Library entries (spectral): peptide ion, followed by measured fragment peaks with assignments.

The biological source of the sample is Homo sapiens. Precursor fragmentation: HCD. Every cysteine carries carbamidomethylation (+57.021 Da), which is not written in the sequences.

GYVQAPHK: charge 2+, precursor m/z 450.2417
110.072 (0.081) Imm-H
117.103 (0.028)
119.050 (0.016)
129.103 (0.060) y1-H2O
130.087 (0.034) y1-NH3
136.076 (0.521) Imm-Y
147.113 (0.048) y1
156.077 (0.049)
166.062 (0.035)
175.120 (0.020)
193.098 (1.000) a2
207.125 (0.052) int. PH-CO
211.109 (0.033)
221.093 (0.384) b2
228.135 (0.079) int. VQ
235.121 (0.332) int. PH
235.145 (0.066) int. YV-CO
247.145 (0.013)
248.152 (0.026)
253.131 (0.062)
263.139 (0.013) int. YV
266.162 (0.168) y2-H2O
272.654 (0.014)
275.140 (0.049)
276.147 (0.019)
281.659 (0.014)
282.151 (0.021) y5-NH3²⁺
284.173 (0.173) y2
288.147 (0.017)
294.157 (0.035)
299.173 (0.016) int. VQA
306.157 (0.040) int. APH
313.676 (0.015)
320.161 (0.047) b3
322.682 (0.019)
324.168 (0.014)
334.177 (0.015)
340.199 (0.040) y6²⁺
345.204 (0.015)
363.028 (0.018)
363.215 (0.119) y3-H2O
375.168 (0.014)
381.226 (0.440) y3
389.195 (0.039)
416.206 (0.019)
417.185 (0.050)
434.209 (0.015)
434.253 (0.034) y4-H2O
435.201 (0.049)
452.264 (0.181) y4
505.288 (0.017)
533.288 (0.029)
544.299 (0.024)
545.288 (0.057)
551.296 (0.029)
562.312 (0.159)
563.297 (0.289) y5-NH3
580.323 (0.160) y5
644.354 (0.031)
661.380 (0.041)
662.370 (0.012) y6-NH3
679.391 (0.395) y6
Certainty: very high

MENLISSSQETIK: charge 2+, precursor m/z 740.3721
129.103 (0.097) y1-H2O
130.087 (0.048) y1-NH3
147.114 (0.070) y1
155.118 (0.027)
170.064 (0.027)
172.116 (0.037)
183.113 (0.039)
188.075 (0.109)
200.140 (0.179) int. NL-CO
216.098 (0.047) int. SQ
226.083 (0.069) int. EN-H2O
228.135 (0.094) int. NL
233.096 (0.188) a2
243.080 (0.034) b2-H2O
244.094 (0.123) int. EN
245.132 (0.026)
260.108 (0.029)
260.197 (0.035) y2
261.091 (0.422) b2
294.145 (0.028)
299.063 (0.027)
311.173 (0.040)
329.153 (0.055)
339.168 (0.080) int. ENL-H2O
341.218 (0.076) int. NLI
357.129 (0.026)
357.178 (0.133) int. ENL
361.246 (0.094) y3
367.162 (0.026)
375.135 (0.781) b3
385.172 (0.037)
395.194 (0.041)
407.231 (0.040)
425.244 (0.047)
428.181 (0.028)
443.198 (0.093)
453.239 (0.029)
460.224 (0.231) a4
472.277 (0.036) y4-H2O
488.219 (0.272) b4
490.290 (0.048) y4
519.207 (0.016)
556.283 (0.089)
567.206 (0.016)
584.227 (0.030)
587.276 (0.016)
601.310 (0.056)
602.240 (0.064)
618.346 (0.031) y5
620.255 (0.038)
697.320 (0.038)
705.379 (0.128) y6
715.324 (0.112)
733.342 (0.043)
792.413 (0.209) y7
861.434 (0.086) y8-H2O
879.445 (1.000) y8
974.520 (0.042) y9-H2O
977.409 (0.035)
992.529 (0.458) y9
1034.538 (0.016)
1105.614 (0.074) y10
1205.524 (0.027)
1219.657 (0.055) y11
Certainty: very high

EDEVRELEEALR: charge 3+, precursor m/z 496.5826
110.071 (0.074)
112.087 (0.078) Imm-R-NH3
120.081 (0.176)
129.102 (0.224)
143.118 (0.095)
155.081 (0.094)
157.134 (0.101)
158.092 (0.123) y1-NH3
175.119 (0.790) y1
181.060 (0.164)
189.087 (0.095)
197.128 (0.072)
199.071 (0.291)
201.123 (0.090)
217.081 (0.182) a2
227.066 (0.292) b2-H2O
239.150 (0.079)
241.082 (0.082)
245.076 (0.174) b2
255.145 (0.113)
271.176 (0.221) y2-NH3
273.134 (0.071)
286.151 (0.221) int. RE
288.203 (0.237) y2
356.107 (0.186) b3-H2O
359.239 (0.604) y3
371.240 (0.101)
385.218 (0.180) int. EVR
409.172 (0.096)
451.204 (0.149)
470.272 (0.178) y4-H2O
472.288 (0.082)
488.282 (1.000) y4
499.274 (0.177) y8-H2O²⁺
499.769 (0.101) y8-NH3²⁺
508.279 (0.571) y8²⁺
514.264 (0.083) int. EVRE
528.280 (0.088) int. RELE
548.808 (0.144) y9-H2O²⁺
557.814 (0.677) y9²⁺
581.301 (0.086)
599.312 (0.201) y5-H2O
599.350 (0.071)
604.326 (0.087)
611.279 (0.384) b5-H2O
613.329 (0.208) y10-H2O²⁺
617.324 (0.664) y5
622.335 (0.812) y10²⁺
627.345 (0.070)
679.848 (0.643) y11²⁺
691.331 (0.089)
712.325 (0.333)
722.314 (0.103)
730.407 (0.171) y6
740.320 (0.806) b6-H2O
743.439 (0.102)
825.412 (0.227)
853.399 (0.218) b7-H2O
859.449 (0.162) y7
877.429 (0.075)
887.393 (0.088)
954.447 (0.072)
982.448 (0.166) b8-H2O
1000.457 (0.077) b8
Certainty: very high